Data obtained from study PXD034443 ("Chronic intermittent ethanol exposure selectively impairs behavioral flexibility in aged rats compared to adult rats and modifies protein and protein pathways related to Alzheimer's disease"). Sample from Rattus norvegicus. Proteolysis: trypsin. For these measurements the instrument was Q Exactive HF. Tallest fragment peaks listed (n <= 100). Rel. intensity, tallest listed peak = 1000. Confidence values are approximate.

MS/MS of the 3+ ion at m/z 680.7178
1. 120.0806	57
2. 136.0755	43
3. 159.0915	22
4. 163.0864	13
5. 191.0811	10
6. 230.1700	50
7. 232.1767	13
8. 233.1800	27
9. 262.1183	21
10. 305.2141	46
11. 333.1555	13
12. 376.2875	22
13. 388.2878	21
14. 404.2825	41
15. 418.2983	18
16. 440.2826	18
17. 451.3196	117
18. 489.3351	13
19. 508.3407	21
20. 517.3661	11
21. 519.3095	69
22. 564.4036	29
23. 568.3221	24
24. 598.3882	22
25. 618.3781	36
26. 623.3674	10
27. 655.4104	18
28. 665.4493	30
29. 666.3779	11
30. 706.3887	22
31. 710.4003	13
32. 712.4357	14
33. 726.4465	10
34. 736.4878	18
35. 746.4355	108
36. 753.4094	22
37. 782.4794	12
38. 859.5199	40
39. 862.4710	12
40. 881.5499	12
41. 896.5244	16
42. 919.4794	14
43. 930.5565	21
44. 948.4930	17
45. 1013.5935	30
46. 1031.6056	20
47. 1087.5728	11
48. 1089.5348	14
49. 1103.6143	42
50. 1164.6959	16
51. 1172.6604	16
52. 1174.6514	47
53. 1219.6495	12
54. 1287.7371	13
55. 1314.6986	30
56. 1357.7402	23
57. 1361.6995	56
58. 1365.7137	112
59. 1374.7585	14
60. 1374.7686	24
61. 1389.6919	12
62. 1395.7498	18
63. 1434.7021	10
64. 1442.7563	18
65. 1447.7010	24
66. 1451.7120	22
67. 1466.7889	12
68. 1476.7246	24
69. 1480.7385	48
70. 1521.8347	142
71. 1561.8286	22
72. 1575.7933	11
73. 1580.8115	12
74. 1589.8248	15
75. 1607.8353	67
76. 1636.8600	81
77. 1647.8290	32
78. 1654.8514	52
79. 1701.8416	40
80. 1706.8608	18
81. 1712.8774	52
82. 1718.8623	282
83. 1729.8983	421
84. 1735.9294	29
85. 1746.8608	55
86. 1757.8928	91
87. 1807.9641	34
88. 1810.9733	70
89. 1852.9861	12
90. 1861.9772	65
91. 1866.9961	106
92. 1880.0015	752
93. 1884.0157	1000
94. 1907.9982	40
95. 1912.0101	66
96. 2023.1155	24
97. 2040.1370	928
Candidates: no peptide assigned